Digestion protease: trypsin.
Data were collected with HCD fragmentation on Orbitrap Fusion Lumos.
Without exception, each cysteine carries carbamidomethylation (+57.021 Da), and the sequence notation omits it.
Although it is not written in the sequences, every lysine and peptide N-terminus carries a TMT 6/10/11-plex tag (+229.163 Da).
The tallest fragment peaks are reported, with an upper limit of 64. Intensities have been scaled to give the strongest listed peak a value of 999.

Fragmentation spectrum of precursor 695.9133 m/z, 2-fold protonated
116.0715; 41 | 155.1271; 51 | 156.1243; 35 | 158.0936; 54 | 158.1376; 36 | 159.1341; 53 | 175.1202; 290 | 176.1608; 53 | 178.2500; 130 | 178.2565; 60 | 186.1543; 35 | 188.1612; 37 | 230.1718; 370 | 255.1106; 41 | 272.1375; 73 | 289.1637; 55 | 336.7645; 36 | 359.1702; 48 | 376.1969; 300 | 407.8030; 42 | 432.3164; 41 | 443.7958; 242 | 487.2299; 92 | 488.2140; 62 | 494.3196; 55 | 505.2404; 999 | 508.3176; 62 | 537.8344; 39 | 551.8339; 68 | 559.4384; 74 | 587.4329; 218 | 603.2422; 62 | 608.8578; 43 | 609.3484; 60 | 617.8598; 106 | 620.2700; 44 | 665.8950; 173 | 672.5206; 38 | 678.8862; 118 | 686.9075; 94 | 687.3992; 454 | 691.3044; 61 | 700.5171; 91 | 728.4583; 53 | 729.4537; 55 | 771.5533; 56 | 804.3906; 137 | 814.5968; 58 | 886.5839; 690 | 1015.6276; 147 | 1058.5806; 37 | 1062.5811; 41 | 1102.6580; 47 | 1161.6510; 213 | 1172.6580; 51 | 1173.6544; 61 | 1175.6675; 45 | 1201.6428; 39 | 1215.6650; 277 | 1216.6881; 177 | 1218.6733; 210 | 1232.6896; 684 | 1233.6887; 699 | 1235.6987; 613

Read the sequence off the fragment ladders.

Given a precursor m/z of 695.9133 and a charge of 2+, the neutral mass equals 1389.812 Da.

y series, read from the C-terminus, beginning at water plus a proton (19.018):
y1 175.1202: +156.1024 = R
y2 289.1637: +114.0435 = N
y3 376.1969: +87.0332 = S
y4 505.2404: +129.0435 = E
y5 620.2700: +115.0296 = D
y6 691.3044: +71.0344 = A
y7 804.3906: +113.0862 = L/I
Going from the last y ion to the whole peptide (MH+): 586.43 = K(+229.16) with the terminal +229.16

With a proton (1.007) as the starting point, the b ladder from the N-terminus reads:
b1 587.4329: +586.4256 = K(+229.16) with the terminal +229.16
b2 700.5171: +113.0842 = L/I
b3 771.5533: +71.0362 = A
b4 886.5839: +115.0306 = D
b5 1015.6276: +129.0437 = E
b6 1102.6580: +87.0304 = S
Delta (MH+ - H2O - last b): 270.15 = possibly N + R (order not shown)

Assigned peptide KLADESNR, theoretical mass 1389.798 Da. Caveat: nothing in these steps tells L from I.

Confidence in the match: 99%
Ions assigned:
| m/z | ion |
|---|---|
| 158.09 | y1-NH3 |
| 175.12 | y1 |
| 230.17 | cleaved tag |
| 272.14 | y2-NH3 |
| 289.16 | y2 |
| 359.17 | y3-NH3 |
| 376.20 | y3 |
| 443.80 | b4^2+ |
| 487.23 | y4-H2O |
| 488.21 | y4-NH3 |
| 505.24 | y4 |
| 508.32 | b5^2+ |
| 551.83 | b6^2+ |
| 559.44 | a1 |
| 587.43 | b1 |
| 603.24 | y5-NH3 |
| 608.86 | b7^2+ |
| 620.27 | y5 |
| 672.52 | a2 |
| 686.91 | precursor-H2O^2+ |
| 687.40 | precursor-NH3^2+ |
| 691.30 | y6 |
| 700.52 | b2 |
| 771.55 | b3 |
| 804.39 | y7 |
| 886.58 | b4 |
| 1015.63 | b5 |
| 1102.66 | b6 |